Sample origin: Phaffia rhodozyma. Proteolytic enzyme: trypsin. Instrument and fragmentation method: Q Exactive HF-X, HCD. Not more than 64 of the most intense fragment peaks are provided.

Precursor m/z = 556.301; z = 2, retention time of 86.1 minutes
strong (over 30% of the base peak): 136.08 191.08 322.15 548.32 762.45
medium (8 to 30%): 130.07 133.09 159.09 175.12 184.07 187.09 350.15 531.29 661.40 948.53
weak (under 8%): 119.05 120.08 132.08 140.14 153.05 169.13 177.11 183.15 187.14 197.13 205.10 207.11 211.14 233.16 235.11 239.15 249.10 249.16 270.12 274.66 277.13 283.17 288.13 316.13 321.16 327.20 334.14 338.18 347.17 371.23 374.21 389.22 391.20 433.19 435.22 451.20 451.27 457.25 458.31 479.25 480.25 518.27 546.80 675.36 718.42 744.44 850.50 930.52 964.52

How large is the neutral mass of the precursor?
Result 1110.587 Da; calc: (m/z − 1.00728) × 2.

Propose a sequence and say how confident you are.
YWTLPLYR (confidence 0.99)

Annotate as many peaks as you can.
y6 (762.45) | y4 (548.32) | imm. Y (136.08) | a2 (322.15) | y5 (661.40) | b2 (350.15) | imm. W (159.09) | y1 (175.12) | y4-17 (531.29) | y7 (948.53) | b3-18 (433.19) | y4(2+) (274.66) | int LP (211.14) | b3 (451.20) | y2-17 (321.16) | int LP-28 (183.15) | y2 (338.18) | int WT (288.13) | int PLY (374.21) | int WT-18 (270.12) | y7-18 (930.52) | y6-18 (744.44) | y3 (451.27)